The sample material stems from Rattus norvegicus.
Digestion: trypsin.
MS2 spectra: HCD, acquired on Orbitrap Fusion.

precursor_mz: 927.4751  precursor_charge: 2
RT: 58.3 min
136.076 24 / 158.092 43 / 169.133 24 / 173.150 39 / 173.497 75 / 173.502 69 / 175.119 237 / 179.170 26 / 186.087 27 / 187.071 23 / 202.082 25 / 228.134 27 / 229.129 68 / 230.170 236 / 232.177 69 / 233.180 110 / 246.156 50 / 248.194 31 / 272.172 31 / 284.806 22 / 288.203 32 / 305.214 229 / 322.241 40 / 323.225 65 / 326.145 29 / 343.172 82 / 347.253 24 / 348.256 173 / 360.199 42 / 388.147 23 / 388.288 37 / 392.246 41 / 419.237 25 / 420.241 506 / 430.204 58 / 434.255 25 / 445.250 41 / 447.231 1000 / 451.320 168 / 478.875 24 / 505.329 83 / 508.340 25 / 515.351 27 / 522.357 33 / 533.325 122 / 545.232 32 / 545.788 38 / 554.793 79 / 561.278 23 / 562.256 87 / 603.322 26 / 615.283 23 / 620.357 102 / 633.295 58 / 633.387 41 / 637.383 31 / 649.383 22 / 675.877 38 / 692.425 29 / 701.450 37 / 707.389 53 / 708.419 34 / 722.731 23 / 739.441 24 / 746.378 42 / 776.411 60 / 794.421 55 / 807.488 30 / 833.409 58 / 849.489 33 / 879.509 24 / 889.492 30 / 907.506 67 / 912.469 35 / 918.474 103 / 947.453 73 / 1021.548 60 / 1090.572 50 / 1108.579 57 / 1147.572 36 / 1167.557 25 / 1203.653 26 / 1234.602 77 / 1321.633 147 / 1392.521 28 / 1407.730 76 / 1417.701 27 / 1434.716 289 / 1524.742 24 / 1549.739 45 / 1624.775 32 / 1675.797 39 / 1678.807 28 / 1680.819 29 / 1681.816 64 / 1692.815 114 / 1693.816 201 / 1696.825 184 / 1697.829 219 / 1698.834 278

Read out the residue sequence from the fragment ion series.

For the precursor at m/z 927.4751 in charge state 2+, the neutral mass is 1852.936 Da.

Starting from water plus a proton (19.018), the y series reads from the C-terminus:
y1 175.119: +156.101 = R
y2 246.156: +71.037 = A
y3 360.199: +114.043 = N
y4 447.231: +87.032 = S
y5 562.256: +115.025 = D
y6 633.295: +71.039 = A
y7 746.378: +113.083 = L/I
y8 833.409: +87.031 = S
y9 947.453: +114.044 = N
y11 1147.572: +200.119 = tentatively L/I + S, or T + V, order unknown
y12 1234.602: +87.030 = S
y13 1321.633: +87.031 = S
y14 1434.716: +113.083 = L/I
Delta mass, final y ion to intact peptide (MH+): 419.23 = D with the terminal +304.21

b series, read from the N-terminus, starting from a proton (1.007):
b1 420.241: +419.234 = D with the terminal +304.21
b2 533.325: +113.084 = L/I
b3 620.357: +87.032 = S
b4 707.389: +87.032 = S
b5 794.421: +87.032 = S
b6 907.506: +113.085 = L/I
b7 1021.548: +114.042 = N
b8 1108.579: +87.031 = S
b? 1407.730: +299.151 = tentatively L/I + W, order unknown

Calculated mass 1852.945 Da; matched peptide (+304.21)-DISSSLNSLADSNAR. The masses do not tell L from I, so that choice is not read from the ladders.

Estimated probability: 99%
Identified fragments: 158.092 is y1-NH3; 175.119 is y1; 186.087 is int. NA; 187.071 is int. AD; 202.082 is int. NS; 228.134 is int. LN; 229.129 is y2-NH3; 246.156 is y2; 305.214 is intact tag; 343.172 is y3-NH3; 360.199 is y3; 388.147 is int. ADSN; 392.246 is a1; 420.241 is b1; 430.204 is y4-NH3; 447.231 is y4; 505.329 is a2; 533.325 is b2; 545.232 is y5-NH3; 562.256 is y5; 615.283 is y6-H2O; 620.357 is b3; 633.295 is y6; 707.389 is b4; 746.378 is y7; 776.411 is b5-H2O; 794.421 is b5; 833.409 is y8; 879.509 is a6; 889.492 is b6-H2O; 907.506 is b6; 918.474 is prec-H2O²⁺; 947.453 is y9; 1021.548 is b7; 1090.572 is b8-H2O; 1108.579 is b8; 1147.572 is y11; 1203.653 is b9-H2O; 1234.602 is y12; 1321.633 is y13; 1407.730 is b11; 1417.701 is y14-NH3; 1434.716 is y14